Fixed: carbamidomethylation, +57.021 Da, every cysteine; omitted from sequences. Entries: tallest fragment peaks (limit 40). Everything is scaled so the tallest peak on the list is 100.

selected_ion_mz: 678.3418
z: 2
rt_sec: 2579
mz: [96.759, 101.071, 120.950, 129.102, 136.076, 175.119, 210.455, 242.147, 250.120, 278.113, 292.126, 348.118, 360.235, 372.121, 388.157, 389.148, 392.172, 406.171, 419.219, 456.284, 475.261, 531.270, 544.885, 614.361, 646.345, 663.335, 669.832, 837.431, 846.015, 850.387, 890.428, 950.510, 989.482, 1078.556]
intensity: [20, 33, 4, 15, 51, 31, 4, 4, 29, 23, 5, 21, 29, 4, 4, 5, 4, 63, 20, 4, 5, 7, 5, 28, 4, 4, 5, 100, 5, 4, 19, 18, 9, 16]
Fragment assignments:
101.07,imm Q
136.08,imm Y
175.12,y1
242.15,internal QL
250.12,a2
278.11,b2
292.13,internal YQ
360.24,y3
388.16,b3-H2O
389.15,b3-NH3
406.17,b3
419.22,y7 2+
475.26,y4
669.83,precursor-NH3 2+
837.43,y7
950.51,y8
Proposed sequence: NYQLPQHDGKR, probability 99%
Calculated mass: 1354.6742 Da
Precursor mass error: -3.8 ppm
Bonds covered: 6 of 10
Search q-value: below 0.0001
Neutral mass: 1354.669 Da

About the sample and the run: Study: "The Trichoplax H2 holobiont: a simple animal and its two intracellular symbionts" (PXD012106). This sample is of Trichoplax sp. H2 origin. The protein sample was treated with trypsin for digestion. Instrument: Q Exactive (fragmentation by HCD).